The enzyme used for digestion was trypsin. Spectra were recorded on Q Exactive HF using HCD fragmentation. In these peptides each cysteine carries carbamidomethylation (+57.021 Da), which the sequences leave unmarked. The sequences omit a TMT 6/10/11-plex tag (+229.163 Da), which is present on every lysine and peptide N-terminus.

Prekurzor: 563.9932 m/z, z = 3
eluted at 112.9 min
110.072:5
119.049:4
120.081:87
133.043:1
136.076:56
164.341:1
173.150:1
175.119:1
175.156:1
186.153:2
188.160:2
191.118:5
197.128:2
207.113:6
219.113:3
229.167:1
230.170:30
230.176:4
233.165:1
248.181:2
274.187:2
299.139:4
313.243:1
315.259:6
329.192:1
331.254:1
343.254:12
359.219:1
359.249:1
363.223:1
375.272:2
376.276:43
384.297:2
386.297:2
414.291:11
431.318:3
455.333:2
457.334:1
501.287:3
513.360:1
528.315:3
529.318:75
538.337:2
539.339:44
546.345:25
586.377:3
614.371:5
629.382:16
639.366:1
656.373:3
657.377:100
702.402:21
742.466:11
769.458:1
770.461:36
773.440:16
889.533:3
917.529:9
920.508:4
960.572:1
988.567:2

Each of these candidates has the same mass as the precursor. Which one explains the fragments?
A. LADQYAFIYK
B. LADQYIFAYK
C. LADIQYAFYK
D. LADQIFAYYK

LADQIFAYYK, labeled D. Matched fragment ions of the b and y series: 6 for A, 6 for B, 7 for C and 12 for D.

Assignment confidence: almost certain
Ion assignments: 376.276 = y1 | 539.339 = y2 | 702.402 = y3 | 773.440 = y4 | 920.508 = y5 | 343.254 = b1 | 414.291 = b2 | 529.318 = b3 | 657.377 = b4 | 770.461 = b5 | 917.529 = b6 | 988.567 = b7 | 359.249 = y1-NH3 | 639.366 = b4-H2O | 315.259 = a1 | 386.297 = a2 | 629.382 = a4 | 742.466 = a5 | 889.533 = a6 | 960.572 = a7 | 191.118 = int. FA-CO | 219.113 = int. FA | 120.081 = F immonium | 136.076 = Y immonium | 230.170 = whole tag